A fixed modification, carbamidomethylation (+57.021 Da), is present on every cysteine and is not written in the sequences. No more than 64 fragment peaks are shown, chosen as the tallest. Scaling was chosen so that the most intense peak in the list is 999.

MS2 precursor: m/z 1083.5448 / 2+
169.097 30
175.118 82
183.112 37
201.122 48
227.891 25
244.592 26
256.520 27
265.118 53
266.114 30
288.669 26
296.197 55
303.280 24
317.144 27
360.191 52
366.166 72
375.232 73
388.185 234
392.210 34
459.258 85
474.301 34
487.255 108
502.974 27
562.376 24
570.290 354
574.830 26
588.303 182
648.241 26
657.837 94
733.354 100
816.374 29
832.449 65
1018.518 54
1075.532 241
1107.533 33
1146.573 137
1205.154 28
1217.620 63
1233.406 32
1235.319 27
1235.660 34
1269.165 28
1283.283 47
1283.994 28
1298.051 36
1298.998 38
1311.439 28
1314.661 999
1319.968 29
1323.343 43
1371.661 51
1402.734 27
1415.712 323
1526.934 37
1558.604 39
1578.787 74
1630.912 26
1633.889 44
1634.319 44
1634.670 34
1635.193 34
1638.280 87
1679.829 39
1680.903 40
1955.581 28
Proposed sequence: [Gln->pyro-Glu]-QYLVTYTPAAGGETQEVTVR - strong, 90%
Elemental formula: C96H148N24O33
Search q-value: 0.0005
Measured neutral mass: 2165.075 Da
Order not fixed by the main ion series: Q1-L3, G12-E13, T14-E16, T18-V19
Peak annotations: y13 at 1314.661 | b5-H2O at 570.290 | y14 at 1415.712 | y10 at 1075.532 | b3 at 388.185 | b5 at 588.303 | y11 at 1146.573 | b4 at 487.255 | b6-H2O at 733.354 | y13^2+ at 657.837 | a4 at 459.258 | y1 at 175.118 | y15 at 1578.787 | y3 at 375.232 | TYT internal at 366.166 | y7 at 832.449 | y12 at 1217.620 | y9 at 1018.518 | TY internal at 265.118 | a3 at 360.191 | VT internal at 201.122 | y16 at 1679.829 | VT-H2O internal at 183.112 | y4 at 474.301 | PA internal at 169.097

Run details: Protein cleavage by trypsin. Note that the instrument was LTQ Orbitrap Velos.